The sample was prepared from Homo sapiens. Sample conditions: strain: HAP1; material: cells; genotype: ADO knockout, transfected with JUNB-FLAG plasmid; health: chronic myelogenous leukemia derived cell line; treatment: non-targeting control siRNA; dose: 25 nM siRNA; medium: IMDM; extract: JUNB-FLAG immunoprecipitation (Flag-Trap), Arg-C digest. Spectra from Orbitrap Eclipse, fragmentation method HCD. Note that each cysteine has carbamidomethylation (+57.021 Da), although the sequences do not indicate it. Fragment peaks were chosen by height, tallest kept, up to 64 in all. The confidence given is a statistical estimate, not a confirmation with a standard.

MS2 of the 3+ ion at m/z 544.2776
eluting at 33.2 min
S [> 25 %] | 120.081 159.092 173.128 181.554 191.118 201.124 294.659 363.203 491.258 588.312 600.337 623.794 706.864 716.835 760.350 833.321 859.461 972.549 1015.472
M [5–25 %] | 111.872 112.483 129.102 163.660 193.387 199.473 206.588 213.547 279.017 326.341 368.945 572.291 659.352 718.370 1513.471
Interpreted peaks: [(363.203, "y3"), (491.258, "y4"), (588.312, "y5"), (294.659, "y5²⁺"), (659.352, "y6"), (859.461, "y8"), (972.549, "y9"), (706.864, "y13²⁺"), (191.118, "a2"), (173.128, "internal IS-CO"), (201.124, "internal IS"), (120.081, "Imm-F")]
Call: AFSESHISLAPQSTR
ID confidence: 99%
Could also be: none
Modifications: none; Calculated mass: 1629.8111 Da; Mass error: -0.1 ppm; Cleavages seen: 7 of 14; Protein match: Protein Shroom4 (SHROOM4, Q9ULL8); Species: Homo sapiens; Neutral mass: 1629.811 Da